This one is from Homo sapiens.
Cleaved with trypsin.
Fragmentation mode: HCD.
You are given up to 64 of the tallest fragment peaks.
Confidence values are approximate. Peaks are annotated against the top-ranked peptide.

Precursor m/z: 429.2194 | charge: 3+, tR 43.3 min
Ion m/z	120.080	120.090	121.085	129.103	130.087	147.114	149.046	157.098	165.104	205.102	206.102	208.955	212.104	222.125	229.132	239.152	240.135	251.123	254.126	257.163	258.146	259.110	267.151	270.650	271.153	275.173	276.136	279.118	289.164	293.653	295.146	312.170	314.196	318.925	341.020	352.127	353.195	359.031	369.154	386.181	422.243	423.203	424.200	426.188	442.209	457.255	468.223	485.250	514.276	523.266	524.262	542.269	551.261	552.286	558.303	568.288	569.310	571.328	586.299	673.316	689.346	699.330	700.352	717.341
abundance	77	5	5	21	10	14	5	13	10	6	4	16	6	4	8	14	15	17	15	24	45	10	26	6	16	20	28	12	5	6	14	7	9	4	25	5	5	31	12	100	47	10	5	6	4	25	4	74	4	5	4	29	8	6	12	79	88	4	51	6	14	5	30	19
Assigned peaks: 147.114 [y1] | 275.173 [y2] | 422.243 [y3] | 569.310 [y4] | 700.352 [y5] | 271.153 [b2] | 386.181 [b3] | 485.250 [b4] | 586.299 [b5] | 293.653 [b5 2+] | 717.341 [b6] | 129.103 [y1-H2O] | 130.087 [y1-NH3] | 257.163 [y2-H2O] | 258.146 [y2-NH3] | 552.286 [y4-NH3] | 254.126 [b2-NH3] | 369.154 [b3-NH3] | 468.223 [b4-NH3] | 568.288 [b5-H2O] | 699.330 [b6-H2O] | 424.200 [b7-NH3 2+] | 457.255 [a4] | 558.303 [a5] | 689.346 [a6] | 251.123 [internal-MF-CO] | 267.151 [internal-FF-CO] | 276.136 [internal-FQ] | 279.118 [internal-MF] | 295.146 [internal-FF] | 423.203 [internal-FFQ] | 426.188 [internal-MFF] | 120.080 [F immonium] | 121.085 [F immonium isotope]
Best hit: NRDVTMFFQK
Confidence: 0.99
Formula: C57H88N16O16S
Monoisotopic mass: 1284.6285 Da
Explained intensity: 77%
Protein: UL16-binding protein 1 (ULBP1, Q9BZM6)
Protein positions: 175-184
Stretches of unproven order: N1-R2